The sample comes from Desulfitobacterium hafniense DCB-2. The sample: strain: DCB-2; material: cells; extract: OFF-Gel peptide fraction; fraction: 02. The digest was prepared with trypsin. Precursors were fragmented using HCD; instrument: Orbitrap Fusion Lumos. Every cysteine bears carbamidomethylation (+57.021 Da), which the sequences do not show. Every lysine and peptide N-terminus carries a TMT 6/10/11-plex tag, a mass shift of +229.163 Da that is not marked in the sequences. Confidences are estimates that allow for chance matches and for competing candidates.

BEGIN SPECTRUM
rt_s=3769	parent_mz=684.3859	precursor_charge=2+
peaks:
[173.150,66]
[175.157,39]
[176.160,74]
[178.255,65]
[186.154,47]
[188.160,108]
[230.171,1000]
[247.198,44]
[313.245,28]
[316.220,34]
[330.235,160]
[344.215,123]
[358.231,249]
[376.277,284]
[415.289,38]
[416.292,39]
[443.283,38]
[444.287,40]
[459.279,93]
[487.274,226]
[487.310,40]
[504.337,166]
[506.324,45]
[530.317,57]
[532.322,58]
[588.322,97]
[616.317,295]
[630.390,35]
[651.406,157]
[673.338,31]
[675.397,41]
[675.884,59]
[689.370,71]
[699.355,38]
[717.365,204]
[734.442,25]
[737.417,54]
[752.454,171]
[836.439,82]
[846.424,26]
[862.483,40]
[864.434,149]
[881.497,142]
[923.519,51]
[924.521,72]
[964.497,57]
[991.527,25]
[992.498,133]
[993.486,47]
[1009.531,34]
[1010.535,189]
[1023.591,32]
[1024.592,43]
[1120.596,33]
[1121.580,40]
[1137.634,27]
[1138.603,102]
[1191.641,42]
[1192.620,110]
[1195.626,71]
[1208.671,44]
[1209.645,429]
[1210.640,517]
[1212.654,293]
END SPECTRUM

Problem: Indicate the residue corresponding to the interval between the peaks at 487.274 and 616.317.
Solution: That is a gap of 129.043, so it matches glutamate (E) (residue mass 129.043).

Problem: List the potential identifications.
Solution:
  QEETFQK	99%

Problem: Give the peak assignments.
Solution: whole tag (230.17), a1 (330.24), b1 (358.23), y1 (376.28), a2 (459.28), b2 (487.27), y2-NH3 (487.31), y2 (504.34), a3 (588.32), b3 (616.32), y3 (651.41), a4 (689.37), b4-H2O (699.36), b4 (717.37), y4-H2O (734.44), y4 (752.45), a5 (836.44), b5-H2O (846.42), b5 (864.43), y5 (881.50), a6 (964.50), b6 (992.50), y6 (1010.54)

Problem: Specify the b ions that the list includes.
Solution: b1, b2, b3, b4, b5 and b6.

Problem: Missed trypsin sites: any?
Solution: Missed sites: 0.

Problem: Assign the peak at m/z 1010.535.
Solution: m/z 1010.535: y6, the last 6 residues (EETFQK), charge 1+.